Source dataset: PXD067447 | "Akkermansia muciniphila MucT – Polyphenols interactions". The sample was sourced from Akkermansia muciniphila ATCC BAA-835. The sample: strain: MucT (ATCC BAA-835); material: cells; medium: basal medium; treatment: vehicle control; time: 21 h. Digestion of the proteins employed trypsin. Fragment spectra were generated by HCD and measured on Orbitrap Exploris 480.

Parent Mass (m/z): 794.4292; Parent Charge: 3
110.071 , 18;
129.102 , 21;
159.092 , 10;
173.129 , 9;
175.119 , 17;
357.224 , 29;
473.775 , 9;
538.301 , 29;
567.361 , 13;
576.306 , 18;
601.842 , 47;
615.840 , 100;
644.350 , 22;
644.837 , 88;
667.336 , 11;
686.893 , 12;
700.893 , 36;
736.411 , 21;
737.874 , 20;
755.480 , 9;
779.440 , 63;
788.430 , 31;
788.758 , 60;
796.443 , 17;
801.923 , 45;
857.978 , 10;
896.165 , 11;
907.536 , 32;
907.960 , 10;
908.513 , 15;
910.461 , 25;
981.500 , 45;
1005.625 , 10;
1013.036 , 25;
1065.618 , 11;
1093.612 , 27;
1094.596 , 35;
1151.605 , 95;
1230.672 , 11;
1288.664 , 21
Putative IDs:
- SLRPLPDKWHGLADKEVTYR 0.99
Modifications: none; Formula: C108H169N31O30; Explained intensity: 83%; Backbone bonds with an ion: 12 of 19; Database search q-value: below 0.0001; Organism: Akkermansia muciniphila; Measured neutral mass: 2380.266 Da
Identified fragments: 110.071: imm. H | 159.092: imm. W | 173.129: a2 | 175.119: y1 | 357.224: b3 | 538.301: y4 | 567.361: b5 | 576.306: y10 2+ | 615.840: b10 2+ | 644.350: b11 2+ | 644.837: y11 2+ | 667.336: y5 | 700.893: b12 2+ | 736.411: b13 2+ | 737.874: y12 2+ | 779.440: b7 | 788.430: precursor-H2O 3+ | 788.758: precursor-NH3 3+ | 801.923: y13 2+ | 857.978: b15 2+ | 907.536: b8 | 907.960: y15 2+ | 910.461: y7 | 981.500: y8 | 1013.036: y17 2+ | 1065.618: a9 | 1093.612: b9 | 1151.605: y10 | 1230.672: b10 | 1288.664: y11